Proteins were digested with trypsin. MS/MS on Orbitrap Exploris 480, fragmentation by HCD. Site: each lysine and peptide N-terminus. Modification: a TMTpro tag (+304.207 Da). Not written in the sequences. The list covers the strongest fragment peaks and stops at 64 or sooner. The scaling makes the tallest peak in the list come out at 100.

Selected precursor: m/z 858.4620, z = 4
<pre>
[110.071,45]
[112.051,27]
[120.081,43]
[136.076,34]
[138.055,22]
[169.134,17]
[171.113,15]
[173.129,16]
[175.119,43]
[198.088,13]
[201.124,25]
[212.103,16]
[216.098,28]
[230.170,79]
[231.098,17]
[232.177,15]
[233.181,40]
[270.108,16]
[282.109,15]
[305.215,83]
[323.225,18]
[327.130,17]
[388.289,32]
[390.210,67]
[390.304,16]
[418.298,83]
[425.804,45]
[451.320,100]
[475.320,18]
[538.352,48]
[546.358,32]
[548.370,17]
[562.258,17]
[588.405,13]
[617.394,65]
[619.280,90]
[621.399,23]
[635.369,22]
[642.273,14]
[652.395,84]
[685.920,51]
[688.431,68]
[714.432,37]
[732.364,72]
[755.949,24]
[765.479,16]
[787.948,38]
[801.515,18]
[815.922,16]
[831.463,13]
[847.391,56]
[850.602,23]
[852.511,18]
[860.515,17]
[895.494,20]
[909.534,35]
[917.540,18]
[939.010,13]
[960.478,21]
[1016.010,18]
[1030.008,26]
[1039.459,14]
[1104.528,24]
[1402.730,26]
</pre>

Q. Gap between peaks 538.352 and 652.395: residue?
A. Between the peaks lies a gap of 114.043, matching asparagine (N), for which the residue mass is 114.043.

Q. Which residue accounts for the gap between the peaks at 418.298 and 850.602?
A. The residue matching the gap of 432.304 is lysine (K) with a TMTpro tag, residue mass 432.302.

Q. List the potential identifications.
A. LKPFFEGM(ox)SQSSSQTEIGSLNSK - confident

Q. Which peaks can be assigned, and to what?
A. y1 = 451.320, y2 = 538.352, y3 = 652.395, y4 = 765.479, y5 = 852.511, y6 = 909.534, b1 = 418.298, b2 = 850.602, b2++ = 425.804, b5++ = 621.399, b6++ = 685.920, b7++ = 714.432, b8++ = 787.948, b9++ = 831.463, b10++ = 895.494, b11++ = 939.010, y3-NH3 = 635.369, a1 = 390.304, imm F = 120.081, intact tag = 305.215

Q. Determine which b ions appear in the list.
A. b1, b2, b5, b6, b7, b8, b9, b10 and b11.